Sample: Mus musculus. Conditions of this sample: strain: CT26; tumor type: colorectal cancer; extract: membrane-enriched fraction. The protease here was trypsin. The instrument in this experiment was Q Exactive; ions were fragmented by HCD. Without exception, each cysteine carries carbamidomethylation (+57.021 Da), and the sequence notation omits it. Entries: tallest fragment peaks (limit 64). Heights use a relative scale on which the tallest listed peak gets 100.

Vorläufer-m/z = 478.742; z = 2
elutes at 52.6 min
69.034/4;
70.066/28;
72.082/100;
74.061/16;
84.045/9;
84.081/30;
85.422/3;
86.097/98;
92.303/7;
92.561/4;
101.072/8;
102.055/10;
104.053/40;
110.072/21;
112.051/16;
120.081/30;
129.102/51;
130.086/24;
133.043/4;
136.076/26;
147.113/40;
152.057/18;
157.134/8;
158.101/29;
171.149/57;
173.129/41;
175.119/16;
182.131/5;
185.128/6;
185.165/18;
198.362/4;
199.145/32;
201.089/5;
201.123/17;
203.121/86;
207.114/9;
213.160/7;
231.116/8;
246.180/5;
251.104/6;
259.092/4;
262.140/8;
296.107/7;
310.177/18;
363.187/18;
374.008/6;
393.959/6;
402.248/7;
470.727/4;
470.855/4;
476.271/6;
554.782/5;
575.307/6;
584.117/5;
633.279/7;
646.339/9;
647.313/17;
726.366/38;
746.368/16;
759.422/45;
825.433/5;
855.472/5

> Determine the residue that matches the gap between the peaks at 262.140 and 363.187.
The residue mass of threonine (T) is 101.048, which matches the gap of 101.047.

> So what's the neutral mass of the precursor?
It is 955.469 Da, since (m/z − 1.00728) × 2 gives that value.

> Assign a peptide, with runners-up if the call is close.
MVSYITDK
How sure: confident

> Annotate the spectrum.
72.082  imm(V)
74.061  imm(T)
84.081  imm(K-NH3)
86.097  imm(L/I)
104.053  imm(M)
129.102  y(1)-H2O+
130.086  y(1)-NH3+
136.076  imm(Y)
147.113  y(1)+
203.121  a(2)+
231.116  b(2)+
251.104  int SY
262.140  y(2)+
363.187  y(3)+
476.271  y(4)+
726.366  y(6)+
825.433  y(7)+